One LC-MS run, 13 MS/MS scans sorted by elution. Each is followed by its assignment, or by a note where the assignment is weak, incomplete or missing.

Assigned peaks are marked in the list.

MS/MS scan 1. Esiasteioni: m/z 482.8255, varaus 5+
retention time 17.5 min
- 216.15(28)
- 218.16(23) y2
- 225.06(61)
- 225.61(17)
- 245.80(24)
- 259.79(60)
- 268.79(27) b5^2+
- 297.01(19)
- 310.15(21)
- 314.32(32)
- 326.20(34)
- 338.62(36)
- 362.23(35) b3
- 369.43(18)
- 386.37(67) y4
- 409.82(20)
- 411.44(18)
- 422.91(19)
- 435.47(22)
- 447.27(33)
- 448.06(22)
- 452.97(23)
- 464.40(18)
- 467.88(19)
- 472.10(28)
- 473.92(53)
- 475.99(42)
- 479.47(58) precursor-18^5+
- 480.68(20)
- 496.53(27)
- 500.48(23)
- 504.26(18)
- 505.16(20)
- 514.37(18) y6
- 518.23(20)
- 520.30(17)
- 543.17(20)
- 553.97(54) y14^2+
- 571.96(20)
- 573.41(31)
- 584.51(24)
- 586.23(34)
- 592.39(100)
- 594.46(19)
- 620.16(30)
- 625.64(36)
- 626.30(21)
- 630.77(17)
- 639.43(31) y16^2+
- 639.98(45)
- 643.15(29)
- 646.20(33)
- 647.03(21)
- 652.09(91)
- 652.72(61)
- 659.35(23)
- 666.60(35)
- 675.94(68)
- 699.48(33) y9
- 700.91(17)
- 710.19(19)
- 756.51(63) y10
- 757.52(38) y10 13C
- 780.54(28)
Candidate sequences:
1. HSHSSTGGTGSHGNVGGHGGGAGAPAAK, 0.99
Mass error: -0.3 ppm
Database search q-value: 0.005
Specificity: one end was not made by the enzyme
Stretches of unproven order: H1-H3, T6-H12, G13-N14, V15-H18, G20-A22, G23-A24, P25-A26, A27-K28

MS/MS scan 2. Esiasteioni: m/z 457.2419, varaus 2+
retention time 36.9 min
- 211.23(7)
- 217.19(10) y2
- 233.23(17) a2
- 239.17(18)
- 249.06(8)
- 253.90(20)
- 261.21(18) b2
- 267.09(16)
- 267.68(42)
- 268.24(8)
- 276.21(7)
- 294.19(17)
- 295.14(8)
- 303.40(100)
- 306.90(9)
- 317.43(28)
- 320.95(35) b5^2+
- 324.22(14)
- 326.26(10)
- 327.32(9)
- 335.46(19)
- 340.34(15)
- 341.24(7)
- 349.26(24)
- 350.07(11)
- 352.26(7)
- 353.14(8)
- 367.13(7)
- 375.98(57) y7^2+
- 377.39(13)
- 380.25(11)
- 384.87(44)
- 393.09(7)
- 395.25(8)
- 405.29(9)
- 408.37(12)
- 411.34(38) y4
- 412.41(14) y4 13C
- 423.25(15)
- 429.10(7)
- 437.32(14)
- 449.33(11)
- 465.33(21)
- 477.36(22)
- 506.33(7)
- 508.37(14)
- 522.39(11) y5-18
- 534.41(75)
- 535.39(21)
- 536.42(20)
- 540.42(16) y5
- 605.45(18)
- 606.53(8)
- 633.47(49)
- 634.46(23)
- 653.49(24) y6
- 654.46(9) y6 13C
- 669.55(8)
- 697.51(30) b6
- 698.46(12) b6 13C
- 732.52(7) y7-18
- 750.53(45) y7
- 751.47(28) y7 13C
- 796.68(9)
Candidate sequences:
1. YPIEHGVV, 0.99
Mass error: -1.4 ppm
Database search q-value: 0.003
Specificity: one end was not made by the enzyme
Stretches of unproven order: none

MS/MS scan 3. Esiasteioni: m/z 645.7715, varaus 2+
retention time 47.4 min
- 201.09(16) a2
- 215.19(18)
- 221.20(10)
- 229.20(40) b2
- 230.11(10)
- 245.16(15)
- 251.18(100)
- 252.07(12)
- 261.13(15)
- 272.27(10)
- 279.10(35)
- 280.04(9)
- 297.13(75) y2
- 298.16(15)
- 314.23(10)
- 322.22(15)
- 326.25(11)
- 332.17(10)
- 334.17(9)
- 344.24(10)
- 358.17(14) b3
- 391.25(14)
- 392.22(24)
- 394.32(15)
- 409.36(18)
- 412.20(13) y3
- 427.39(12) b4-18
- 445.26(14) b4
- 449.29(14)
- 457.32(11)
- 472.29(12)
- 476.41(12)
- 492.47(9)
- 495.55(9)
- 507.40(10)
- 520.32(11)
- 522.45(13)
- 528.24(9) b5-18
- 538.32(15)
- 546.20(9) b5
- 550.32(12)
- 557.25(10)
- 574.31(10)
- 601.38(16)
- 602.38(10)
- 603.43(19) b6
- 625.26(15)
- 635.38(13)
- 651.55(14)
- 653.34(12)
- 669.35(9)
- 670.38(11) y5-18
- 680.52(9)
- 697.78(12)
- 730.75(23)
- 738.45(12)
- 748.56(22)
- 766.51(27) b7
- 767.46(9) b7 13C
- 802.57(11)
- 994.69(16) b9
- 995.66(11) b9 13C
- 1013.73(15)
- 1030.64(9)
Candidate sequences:
1. LDESTGYIDYD, 0.99
Mass error: -1.2 ppm
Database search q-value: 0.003
Specificity: one end was not made by the enzyme
Stretches of unproven order: L1-D2, Y10-D11

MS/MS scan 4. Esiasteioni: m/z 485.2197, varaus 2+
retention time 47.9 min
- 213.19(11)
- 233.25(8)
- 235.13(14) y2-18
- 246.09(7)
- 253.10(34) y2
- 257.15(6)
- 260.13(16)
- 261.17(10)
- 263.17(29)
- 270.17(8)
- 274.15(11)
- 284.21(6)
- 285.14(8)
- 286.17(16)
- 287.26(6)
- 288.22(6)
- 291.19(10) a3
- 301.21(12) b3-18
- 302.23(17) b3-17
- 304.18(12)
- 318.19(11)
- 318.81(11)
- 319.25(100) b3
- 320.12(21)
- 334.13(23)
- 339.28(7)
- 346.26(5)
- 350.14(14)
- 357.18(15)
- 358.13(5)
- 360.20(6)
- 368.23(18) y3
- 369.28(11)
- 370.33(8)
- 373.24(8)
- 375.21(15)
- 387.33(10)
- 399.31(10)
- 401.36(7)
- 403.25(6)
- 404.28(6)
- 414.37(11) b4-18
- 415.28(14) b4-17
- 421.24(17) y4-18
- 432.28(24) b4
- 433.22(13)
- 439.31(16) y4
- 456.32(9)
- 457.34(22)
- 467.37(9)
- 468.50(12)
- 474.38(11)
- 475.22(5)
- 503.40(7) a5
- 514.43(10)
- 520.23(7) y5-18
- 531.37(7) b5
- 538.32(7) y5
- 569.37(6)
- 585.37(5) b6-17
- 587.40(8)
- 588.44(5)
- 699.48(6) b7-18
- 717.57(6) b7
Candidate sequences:
1. NGFLVADM(ox)S, 0.98
Mass error: -2.6 ppm
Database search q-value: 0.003
Specificity: one end was not made by the enzyme
Stretches of unproven order: N1-F3, M8-S9

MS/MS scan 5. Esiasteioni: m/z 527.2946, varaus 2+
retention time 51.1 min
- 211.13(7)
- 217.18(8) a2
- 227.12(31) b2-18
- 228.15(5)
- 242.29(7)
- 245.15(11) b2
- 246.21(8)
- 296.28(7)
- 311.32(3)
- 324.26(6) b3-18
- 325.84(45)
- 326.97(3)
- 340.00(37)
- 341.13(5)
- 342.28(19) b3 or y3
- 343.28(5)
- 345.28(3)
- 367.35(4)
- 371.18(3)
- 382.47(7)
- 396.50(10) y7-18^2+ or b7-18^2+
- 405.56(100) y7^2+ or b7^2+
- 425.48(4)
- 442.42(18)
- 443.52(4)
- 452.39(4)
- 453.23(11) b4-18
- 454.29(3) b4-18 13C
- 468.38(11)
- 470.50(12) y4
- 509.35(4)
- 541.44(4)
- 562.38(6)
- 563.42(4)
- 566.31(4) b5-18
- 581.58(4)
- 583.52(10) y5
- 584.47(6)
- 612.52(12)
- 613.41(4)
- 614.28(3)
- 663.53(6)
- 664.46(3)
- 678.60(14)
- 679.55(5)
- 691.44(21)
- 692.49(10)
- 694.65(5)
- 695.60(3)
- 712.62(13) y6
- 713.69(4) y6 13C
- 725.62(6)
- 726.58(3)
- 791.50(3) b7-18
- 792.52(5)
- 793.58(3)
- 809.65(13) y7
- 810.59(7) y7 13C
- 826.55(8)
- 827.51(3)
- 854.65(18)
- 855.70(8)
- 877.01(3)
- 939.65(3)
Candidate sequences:
1. EDPELKPIL, 0.99
Mass error: -0.7 ppm
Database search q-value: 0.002
Specificity: one end was not made by the enzyme
Stretches of unproven order: E1-D2, K6-L9

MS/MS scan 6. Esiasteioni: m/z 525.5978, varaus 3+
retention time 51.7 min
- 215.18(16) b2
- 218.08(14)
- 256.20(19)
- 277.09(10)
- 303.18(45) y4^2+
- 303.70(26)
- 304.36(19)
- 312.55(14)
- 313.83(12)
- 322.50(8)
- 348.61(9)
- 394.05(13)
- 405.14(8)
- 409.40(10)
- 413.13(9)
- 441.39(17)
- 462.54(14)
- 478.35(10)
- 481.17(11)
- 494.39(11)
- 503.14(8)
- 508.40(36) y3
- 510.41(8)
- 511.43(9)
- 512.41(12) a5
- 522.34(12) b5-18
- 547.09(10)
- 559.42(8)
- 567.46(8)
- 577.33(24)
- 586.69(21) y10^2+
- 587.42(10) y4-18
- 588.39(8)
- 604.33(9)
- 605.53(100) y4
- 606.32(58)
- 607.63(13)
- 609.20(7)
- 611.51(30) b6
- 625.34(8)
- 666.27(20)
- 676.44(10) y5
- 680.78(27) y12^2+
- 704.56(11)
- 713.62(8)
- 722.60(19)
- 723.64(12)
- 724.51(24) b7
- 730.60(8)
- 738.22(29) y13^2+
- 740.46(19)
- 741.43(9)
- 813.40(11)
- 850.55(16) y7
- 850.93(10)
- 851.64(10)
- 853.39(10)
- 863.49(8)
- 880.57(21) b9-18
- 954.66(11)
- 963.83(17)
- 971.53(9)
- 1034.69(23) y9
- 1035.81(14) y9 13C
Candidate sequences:
1. VDTSHALSSAPWFR via the M+1 peak, 0.99
Stretches of unproven order: T3-S4, W12-R14

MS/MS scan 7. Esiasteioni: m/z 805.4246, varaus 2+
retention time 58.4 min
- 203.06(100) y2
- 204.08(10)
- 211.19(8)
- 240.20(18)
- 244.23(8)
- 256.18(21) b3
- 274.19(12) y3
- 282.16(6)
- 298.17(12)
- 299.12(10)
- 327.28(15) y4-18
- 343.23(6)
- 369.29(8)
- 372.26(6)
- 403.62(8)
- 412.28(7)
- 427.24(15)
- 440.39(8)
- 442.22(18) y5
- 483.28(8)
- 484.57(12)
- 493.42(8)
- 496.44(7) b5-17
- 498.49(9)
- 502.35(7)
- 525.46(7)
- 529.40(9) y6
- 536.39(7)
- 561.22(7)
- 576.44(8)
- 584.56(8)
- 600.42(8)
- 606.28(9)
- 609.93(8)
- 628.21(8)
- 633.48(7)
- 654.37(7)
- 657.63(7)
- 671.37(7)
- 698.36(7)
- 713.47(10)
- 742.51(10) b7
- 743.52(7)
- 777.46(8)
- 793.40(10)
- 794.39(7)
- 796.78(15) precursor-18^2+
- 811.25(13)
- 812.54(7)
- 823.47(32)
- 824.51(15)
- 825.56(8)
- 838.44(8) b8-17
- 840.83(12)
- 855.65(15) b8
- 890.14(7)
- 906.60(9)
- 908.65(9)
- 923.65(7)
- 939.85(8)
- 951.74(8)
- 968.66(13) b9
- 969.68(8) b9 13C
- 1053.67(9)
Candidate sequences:
1. AALEQNDILISPAAPS, 0.99
Mass error: -0.8 ppm
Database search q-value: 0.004
From protein: Glutamyl-tRNA(Gln) amidotransferase subunit A, chloroplastic/mitochondrial (GATA, Q9LI77)
Taxon: Arabidopsis thaliana
Specificity: one end was not made by the enzyme
Stretches of unproven order: A1-L3, E4-D7, P12-A13, P15-S16

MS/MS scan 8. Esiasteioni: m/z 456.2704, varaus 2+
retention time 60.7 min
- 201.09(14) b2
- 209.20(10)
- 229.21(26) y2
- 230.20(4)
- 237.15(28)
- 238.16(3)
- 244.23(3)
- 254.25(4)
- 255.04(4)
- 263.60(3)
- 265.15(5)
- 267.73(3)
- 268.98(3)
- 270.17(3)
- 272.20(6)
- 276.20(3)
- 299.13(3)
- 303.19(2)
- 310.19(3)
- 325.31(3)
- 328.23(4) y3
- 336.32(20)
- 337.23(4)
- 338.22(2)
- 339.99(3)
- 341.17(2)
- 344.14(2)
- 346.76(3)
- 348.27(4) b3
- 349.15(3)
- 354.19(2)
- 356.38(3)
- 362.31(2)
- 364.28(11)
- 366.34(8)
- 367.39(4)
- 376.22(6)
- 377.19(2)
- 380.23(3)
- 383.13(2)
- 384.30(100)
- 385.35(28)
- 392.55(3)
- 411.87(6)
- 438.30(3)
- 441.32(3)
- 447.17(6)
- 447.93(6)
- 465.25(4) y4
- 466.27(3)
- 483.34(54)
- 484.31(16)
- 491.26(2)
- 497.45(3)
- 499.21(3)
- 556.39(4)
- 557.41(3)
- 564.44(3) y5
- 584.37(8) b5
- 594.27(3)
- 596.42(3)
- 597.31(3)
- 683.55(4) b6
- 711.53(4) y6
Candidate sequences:
1. SLFVHVPL, 0.70

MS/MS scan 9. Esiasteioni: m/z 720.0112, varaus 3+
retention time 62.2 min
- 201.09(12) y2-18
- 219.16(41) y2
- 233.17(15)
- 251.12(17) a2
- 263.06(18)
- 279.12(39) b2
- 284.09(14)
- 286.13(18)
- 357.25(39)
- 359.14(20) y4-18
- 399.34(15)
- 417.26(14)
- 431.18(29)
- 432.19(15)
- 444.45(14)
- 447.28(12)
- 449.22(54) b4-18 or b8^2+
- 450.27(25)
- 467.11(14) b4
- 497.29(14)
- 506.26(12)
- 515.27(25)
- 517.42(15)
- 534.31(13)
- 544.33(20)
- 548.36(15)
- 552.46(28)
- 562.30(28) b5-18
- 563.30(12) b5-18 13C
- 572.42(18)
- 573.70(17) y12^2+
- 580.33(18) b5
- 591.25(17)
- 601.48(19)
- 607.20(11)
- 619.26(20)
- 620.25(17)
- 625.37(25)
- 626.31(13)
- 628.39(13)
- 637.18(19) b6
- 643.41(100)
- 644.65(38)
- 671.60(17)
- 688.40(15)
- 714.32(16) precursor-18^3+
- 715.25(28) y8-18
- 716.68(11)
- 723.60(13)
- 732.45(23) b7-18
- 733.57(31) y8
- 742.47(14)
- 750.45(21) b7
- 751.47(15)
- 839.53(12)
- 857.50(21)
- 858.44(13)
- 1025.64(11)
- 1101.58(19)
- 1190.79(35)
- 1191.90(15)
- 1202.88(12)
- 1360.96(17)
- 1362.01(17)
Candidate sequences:
1. YDSTLGIFDADVKPSGDSALS, 0.90
Mass error: +0.2 ppm
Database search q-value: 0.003
Specificity: one end was not made by the enzyme
Stretches of unproven order: Y1-D2, S3-T4, F8-D9, A10-K13, P14-A19, L20-S21

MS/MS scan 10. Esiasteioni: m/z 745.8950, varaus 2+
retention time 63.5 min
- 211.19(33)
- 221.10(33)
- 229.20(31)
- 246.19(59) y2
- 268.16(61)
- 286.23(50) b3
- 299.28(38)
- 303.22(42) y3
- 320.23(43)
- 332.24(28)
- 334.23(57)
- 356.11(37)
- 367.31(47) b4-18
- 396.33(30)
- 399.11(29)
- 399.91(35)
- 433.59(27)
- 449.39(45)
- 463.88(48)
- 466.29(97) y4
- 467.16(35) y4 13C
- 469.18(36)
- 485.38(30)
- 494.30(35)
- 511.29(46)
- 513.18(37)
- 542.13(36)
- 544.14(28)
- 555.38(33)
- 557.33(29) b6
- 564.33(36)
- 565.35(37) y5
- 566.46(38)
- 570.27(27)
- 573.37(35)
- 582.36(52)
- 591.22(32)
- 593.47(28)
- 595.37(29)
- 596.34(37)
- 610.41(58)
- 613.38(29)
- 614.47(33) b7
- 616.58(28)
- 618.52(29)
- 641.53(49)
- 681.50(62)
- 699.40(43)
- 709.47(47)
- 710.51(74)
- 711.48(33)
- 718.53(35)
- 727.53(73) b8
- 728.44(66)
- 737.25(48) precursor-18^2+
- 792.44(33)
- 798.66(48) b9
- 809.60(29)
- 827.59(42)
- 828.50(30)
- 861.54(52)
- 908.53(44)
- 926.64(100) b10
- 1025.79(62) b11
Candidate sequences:
1. VVSVGDGIAQVYGLN, 0.99
Mass error: -1.5 ppm
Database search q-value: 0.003
Specificity: one end was not made by the enzyme
Stretches of unproven order: V1-S3, V4-D6, L14-N15

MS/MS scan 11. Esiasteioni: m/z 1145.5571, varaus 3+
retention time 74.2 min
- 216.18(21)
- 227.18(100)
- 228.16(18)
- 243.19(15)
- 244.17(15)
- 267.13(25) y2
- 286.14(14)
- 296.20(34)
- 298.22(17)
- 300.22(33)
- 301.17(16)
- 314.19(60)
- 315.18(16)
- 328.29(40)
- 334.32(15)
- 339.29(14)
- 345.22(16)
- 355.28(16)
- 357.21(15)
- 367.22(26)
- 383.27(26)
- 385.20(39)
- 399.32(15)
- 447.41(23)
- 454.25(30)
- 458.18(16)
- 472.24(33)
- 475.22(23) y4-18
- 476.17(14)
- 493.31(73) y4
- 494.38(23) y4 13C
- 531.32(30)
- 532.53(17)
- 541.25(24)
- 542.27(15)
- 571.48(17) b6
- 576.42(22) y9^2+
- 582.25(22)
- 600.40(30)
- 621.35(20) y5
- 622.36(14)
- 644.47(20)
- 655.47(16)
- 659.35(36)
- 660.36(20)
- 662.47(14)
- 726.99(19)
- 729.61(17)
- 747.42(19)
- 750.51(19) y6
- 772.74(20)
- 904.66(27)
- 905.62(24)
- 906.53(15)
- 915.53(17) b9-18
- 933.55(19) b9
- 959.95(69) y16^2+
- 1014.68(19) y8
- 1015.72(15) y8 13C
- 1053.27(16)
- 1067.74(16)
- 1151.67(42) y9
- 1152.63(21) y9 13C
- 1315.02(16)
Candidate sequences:
1. VSPESASQFGELVADPVTNELLHYTEKPETF, 0.90
Mass error: -2.1 ppm
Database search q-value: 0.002
Specificity: one end was not made by the enzyme
Stretches of unproven order: V1-A6, S7-F9, G10-D15, P16-L22, Y24-T25, P28-E29, T30-F31

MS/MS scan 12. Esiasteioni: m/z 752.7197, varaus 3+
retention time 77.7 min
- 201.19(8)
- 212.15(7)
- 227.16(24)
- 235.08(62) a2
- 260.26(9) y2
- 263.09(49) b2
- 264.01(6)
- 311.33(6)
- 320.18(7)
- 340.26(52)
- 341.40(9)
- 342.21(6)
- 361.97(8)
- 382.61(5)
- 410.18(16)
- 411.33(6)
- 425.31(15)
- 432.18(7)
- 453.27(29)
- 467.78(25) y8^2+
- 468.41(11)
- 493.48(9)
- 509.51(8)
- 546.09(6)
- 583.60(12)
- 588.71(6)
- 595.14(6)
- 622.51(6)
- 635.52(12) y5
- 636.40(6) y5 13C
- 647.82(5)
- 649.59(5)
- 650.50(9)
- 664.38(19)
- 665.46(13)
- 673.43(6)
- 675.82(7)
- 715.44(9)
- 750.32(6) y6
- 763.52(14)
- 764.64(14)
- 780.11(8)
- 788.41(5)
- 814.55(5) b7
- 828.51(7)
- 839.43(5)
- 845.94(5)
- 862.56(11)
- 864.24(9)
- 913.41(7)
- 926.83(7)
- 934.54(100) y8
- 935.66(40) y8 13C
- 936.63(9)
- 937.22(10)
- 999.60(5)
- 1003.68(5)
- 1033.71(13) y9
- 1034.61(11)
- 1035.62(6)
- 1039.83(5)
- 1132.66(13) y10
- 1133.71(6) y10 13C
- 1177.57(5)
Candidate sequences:
1. DFVPELIPNVVVPSDMDELK, 0.99
Mass error: -1.0 ppm
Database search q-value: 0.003
Specificity: one end was not made by the enzyme
Stretches of unproven order: D1-F2, V3-I7, P8-V10, P13-S14, M16-E18, L19-K20

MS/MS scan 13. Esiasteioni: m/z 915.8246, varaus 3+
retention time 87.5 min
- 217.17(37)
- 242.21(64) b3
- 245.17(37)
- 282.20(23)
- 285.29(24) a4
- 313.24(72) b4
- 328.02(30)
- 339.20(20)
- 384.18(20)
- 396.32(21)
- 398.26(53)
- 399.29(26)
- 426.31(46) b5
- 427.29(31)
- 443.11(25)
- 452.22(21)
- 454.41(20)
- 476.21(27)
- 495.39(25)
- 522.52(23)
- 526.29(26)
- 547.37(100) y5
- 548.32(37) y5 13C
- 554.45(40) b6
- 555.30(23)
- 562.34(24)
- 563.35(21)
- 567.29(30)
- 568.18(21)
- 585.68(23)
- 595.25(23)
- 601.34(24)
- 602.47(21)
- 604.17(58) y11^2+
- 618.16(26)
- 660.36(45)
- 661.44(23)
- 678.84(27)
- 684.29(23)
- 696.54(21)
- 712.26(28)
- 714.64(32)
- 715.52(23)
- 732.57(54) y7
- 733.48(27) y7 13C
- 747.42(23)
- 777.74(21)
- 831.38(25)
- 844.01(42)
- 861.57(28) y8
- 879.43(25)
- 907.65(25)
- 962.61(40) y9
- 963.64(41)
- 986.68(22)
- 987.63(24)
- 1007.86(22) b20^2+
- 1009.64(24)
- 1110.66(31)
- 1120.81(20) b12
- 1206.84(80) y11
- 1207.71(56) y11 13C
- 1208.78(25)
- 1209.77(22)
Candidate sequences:
1. AGLALQPIATALFANSPFTEGKPNGFL, 0.90
Mass error: -0.6 ppm
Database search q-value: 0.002
Specificity: one end was not made by the enzyme
Stretches of unproven order: A1-L3, P7-L12, F13-S16, P17-F18, G21-K22, P23-L27

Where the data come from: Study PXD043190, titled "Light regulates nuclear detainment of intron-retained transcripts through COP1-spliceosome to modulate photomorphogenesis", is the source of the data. Sample from Arabidopsis thaliana. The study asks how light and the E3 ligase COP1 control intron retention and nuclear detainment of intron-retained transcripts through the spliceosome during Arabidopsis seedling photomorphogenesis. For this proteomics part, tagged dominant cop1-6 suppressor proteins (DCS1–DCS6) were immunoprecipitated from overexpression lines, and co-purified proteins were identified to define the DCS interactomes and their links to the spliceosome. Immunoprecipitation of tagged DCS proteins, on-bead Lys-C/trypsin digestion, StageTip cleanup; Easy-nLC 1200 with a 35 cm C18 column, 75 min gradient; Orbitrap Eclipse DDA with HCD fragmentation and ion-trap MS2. Sample conditions: genotype: DCS4 overexpression (Flag tag); treatment: immunoprecipitation bait DCS4 (Flag tag). Digestion: trypsin. The technique used to fragment the peptides was HCD. Low-resolution MS/MS; allow 0.5 m/z on fragment masses.